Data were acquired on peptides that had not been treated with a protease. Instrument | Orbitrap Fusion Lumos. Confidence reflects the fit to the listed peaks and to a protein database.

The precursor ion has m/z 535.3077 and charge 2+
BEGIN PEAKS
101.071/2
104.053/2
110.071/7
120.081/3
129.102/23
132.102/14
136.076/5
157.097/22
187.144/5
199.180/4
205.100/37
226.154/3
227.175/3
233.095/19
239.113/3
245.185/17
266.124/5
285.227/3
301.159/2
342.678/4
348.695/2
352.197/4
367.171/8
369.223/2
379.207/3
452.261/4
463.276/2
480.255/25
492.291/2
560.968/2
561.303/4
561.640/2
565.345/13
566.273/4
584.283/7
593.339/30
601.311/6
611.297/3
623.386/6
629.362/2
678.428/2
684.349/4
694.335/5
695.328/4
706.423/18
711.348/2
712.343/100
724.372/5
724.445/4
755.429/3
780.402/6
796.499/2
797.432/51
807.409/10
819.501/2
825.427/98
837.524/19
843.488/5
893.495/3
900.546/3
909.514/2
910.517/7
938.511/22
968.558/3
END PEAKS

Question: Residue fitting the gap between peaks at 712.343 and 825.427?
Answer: That is a gap of 113.084, so it matches leucine or isoleucine (L/I) (residue mass 113.084).

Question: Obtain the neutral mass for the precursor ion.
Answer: The calculation (m/z − 1.00728) × 2 returns 1068.601 Da.

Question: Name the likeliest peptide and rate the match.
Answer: TMITHQILL
Probability: 99%

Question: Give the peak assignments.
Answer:
| m/z | ion |
|---|---|
| 101.07 | imm(Q) |
| 104.05 | imm(M) |
| 110.07 | imm(H) |
| 132.10 | y_1 |
| 205.10 | a_2 |
| 227.18 | y_2-18 |
| 233.10 | b_2 |
| 239.11 | int TH |
| 245.19 | y_2 |
| 266.12 | int HQ |
| 352.20 | int ITH |
| 367.17 | int THQ |
| 379.21 | int HQI |
| 480.26 | int ITHQ |
| 492.29 | int HQIL |
| 566.27 | b_5-18 |
| 584.28 | b_5 |
| 623.39 | y_5 |
| 684.35 | a_6 |
| 694.34 | b_6-18 |
| 706.42 | y_6-18 |
| 712.34 | b_6 |
| 797.43 | a_7 |
| 807.41 | b_7-18 |
| 819.50 | y_7-18 |
| 825.43 | b_7 |
| 837.52 | y_7 |
| 910.52 | a_8 |
| 938.51 | b_8 |
| 968.56 | y_8 |

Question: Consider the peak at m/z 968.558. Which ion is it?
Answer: m/z: 968.558 | Ion: y_8 | Description: the last 8 residues (MITHQILL), charge 1+

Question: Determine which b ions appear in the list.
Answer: b2, b5, b6, b7 and b8.

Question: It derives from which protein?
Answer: tRNA (guanosine(18)-2'-O)-methyltransferase TARBP1 (TARBP1, Q13395, Homo sapiens), residues 518 to 526.